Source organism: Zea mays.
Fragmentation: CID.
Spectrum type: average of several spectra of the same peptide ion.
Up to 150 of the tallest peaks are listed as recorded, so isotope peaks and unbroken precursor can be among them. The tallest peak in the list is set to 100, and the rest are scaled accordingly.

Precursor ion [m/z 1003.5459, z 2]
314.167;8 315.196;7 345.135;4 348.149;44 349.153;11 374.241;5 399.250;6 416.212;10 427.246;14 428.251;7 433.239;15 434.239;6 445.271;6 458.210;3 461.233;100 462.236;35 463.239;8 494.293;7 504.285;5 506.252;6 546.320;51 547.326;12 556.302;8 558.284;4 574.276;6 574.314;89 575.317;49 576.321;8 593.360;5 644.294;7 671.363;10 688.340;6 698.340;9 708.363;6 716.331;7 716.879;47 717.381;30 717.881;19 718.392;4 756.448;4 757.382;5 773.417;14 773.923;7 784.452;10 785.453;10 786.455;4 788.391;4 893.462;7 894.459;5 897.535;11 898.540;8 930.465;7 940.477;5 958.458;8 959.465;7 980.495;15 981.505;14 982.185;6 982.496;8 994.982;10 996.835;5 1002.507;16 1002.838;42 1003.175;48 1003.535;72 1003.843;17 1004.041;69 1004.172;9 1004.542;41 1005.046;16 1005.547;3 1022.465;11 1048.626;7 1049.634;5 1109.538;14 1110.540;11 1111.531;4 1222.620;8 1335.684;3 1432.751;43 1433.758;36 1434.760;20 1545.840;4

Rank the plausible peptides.
FAELIPLLESNADVYALK, firm

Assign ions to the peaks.
314.167 [internal AEL], 348.149 [b_3], 349.153 [b_3 iso1], 427.246 [internal AELI], 428.251 [internal AELI iso1], 433.239 [a_4], 434.239 [a_4 iso1], 461.233 [b_4], 462.236 [b_4 iso1], 463.239 [b_4 iso2], 494.293 [y_4], 546.320 [a_5], 547.326 [a_5 iso1], 556.302 [b_5-18], 574.314 [b_5], 575.317 [b_5 iso1], 576.321 [b_5 iso2], 593.360 [y_5], 671.363 [b_6], 708.363 [y_13-17(2+)], 716.879 [y_13(2+)], 717.381 [y_13(2+) iso1], 717.881 [y_13(2+) iso2], 718.392 [y_13(2+) iso3], 756.448 [a_7], 773.417 [y_14(2+)], 773.923 [y_14(2+) iso1], 784.452 [b_7], 785.453 [b_7 iso1], 786.455 [b_7 iso2], 893.462 [y_8], 894.459 [y_8 iso1], 897.535 [b_8], 898.540 [b_8 iso1], 980.495 [y_9], 981.505 [y_9 iso1], 982.496 [y_9 iso2], 1003.535 [parent(2+)], 1004.041 [parent(2+) iso1], 1004.542 [parent(2+) iso2], 1005.046 [parent(2+) iso3], 1109.538 [y_10], 1110.540 [y_10 iso1], 1111.531 [y_10 iso2], 1222.620 [y_11], 1335.684 [y_12], 1432.751 [y_13], 1433.758 [y_13 iso1], 1434.760 [y_13 iso2], 1545.840 [y_14]

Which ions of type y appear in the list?
y4, y5, y8, y9, y10, y11, y12, y13 and y14.

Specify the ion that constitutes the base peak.
m/z 461.233 is due to b_4, that is, the first 4 residues (FAEL), charge 1+.

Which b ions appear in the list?
b3, b4, b5, b6, b7 and b8.